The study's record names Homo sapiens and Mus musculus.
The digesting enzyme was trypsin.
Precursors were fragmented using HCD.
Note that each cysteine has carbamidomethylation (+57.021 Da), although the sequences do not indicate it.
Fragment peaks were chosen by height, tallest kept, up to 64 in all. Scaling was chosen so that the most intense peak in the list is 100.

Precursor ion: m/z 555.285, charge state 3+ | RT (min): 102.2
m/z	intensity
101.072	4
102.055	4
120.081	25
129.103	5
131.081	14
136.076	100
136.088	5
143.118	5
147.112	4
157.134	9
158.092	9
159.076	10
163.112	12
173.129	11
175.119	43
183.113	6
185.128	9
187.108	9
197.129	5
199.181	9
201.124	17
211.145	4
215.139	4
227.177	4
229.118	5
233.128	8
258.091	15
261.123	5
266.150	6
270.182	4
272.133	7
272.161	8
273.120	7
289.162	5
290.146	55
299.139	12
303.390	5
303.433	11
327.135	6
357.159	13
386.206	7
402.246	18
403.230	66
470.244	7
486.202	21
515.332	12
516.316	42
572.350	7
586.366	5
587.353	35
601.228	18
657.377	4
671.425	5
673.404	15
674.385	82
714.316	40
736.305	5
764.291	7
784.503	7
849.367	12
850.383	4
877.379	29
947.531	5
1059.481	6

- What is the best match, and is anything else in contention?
  LPCVEDYLSAILN[+0.9840]R - high

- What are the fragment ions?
  - 102.055: imm. E
- 131.081: internal SA-CO
- 136.076: imm. Y
- 157.134: internal AI-CO
- 158.092: y1-NH3
- 159.076: internal SA
- 173.129: internal LS-CO
- 175.119: y1
- 183.113: internal LS-H2O
- 185.128: internal AI
- 199.181: internal IL-CO
- 201.124: internal LS
- 211.145: b2
- 227.177: internal IL
- 229.118: internal VE
- 258.091: internal PC
- 272.161: internal LSA
- 273.120: y2-NH3
- 290.146: y2
- 357.159: internal PCV
- 386.206: y3-NH3
- 403.230: y3
- 470.244: b4
- 486.202: internal PCVE
- 516.316: y4
- 587.353: y5
- 601.228: internal PCVED
- 674.385: y6
- 714.316: b6
- 764.291: internal PCVEDY
- 877.379: b7
- 1059.481: b9-H2O

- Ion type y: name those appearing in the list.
  y1, y2, y3, y4, y5 and y6.